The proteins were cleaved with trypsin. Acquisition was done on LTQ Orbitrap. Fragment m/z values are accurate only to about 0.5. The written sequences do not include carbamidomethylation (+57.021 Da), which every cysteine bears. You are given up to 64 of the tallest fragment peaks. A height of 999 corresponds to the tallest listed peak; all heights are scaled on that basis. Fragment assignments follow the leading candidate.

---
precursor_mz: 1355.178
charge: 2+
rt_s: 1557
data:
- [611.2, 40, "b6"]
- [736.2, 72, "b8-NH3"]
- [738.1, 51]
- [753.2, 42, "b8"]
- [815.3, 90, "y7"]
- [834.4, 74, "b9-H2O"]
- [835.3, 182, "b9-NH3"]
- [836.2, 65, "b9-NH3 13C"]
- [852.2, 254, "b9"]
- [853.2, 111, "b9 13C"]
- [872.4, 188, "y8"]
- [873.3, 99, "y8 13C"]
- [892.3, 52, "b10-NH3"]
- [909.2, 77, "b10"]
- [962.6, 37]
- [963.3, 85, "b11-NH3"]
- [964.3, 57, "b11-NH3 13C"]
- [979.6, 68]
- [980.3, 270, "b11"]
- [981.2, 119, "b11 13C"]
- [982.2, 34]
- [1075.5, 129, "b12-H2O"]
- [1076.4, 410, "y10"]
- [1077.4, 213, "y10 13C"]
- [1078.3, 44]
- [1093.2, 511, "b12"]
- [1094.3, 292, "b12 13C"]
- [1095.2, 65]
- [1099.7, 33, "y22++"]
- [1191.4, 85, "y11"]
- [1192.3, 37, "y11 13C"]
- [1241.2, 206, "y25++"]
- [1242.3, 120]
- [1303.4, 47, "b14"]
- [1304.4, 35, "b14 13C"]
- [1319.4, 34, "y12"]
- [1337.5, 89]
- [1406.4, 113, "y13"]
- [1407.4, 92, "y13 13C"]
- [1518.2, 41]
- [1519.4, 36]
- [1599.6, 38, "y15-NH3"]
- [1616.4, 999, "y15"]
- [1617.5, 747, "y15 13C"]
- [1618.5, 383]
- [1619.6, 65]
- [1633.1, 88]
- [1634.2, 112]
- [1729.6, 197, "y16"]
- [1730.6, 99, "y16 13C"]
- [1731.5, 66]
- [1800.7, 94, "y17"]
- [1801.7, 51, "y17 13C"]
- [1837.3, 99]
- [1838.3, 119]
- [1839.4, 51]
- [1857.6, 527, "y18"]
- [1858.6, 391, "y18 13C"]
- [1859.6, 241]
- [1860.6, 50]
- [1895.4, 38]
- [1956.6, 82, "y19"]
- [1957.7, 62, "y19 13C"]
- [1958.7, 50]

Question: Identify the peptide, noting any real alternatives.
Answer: NNPADVAAVGALPLSQDGFGPTVEDVR
Confidence: 99%

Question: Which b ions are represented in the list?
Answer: b6, b8, b9, b10, b11, b12 and b14.

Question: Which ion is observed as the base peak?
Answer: The peak at m/z 1616.4 is the ion y15, which here means the last 15 residues (PLSQDGFGPTVEDVR), charge 1+.

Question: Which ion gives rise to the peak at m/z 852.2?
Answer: That peak, m/z 852.2, is b9: the first 9 residues (NNPADVAAV), charge 1+.

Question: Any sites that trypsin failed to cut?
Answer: No, none.